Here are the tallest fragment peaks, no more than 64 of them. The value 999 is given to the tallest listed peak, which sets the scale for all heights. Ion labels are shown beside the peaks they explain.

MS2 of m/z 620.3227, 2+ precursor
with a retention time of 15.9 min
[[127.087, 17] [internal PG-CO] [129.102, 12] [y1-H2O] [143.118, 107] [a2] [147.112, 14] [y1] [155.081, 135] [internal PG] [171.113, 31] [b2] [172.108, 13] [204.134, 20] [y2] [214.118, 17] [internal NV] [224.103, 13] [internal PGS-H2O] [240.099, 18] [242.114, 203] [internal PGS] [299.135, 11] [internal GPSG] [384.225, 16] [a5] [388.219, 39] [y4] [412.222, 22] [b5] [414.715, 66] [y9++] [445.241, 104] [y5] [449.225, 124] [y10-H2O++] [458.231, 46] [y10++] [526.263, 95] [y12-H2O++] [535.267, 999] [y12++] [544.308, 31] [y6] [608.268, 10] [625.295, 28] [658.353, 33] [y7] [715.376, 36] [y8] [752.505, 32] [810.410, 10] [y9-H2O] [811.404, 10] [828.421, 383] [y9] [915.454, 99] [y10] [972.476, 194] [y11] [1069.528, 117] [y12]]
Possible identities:
#1 GLPGSP(+15.99)GNVGPSGK [90%]
Mods: oxidation on P6; Formula: C52H86N16O19; Precursor mass error: +4.3 ppm; Share of listed intensity explained: 96%; Protein match: Collagen alpha-2(I) chain (Col1a2, Q01149); Residues: 457-470; Protein's organism: Mus musculus; Neutral mass: 1238.631 Da; Residues the ladder does not order: G1-L2, P11-S12

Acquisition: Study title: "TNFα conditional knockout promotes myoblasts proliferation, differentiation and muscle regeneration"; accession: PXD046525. Sample organism: Mus musculus. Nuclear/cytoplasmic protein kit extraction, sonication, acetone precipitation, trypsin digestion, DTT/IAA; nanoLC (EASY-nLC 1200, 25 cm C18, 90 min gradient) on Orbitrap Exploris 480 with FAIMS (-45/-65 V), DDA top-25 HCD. Sample details: material: primary myoblasts; genotype: floxed control (Tnf flox); time: 2 days differentiation; extract: nuclear protein fraction. For digestion, trypsin was used. Acquired on Orbitrap Exploris 480 with HCD.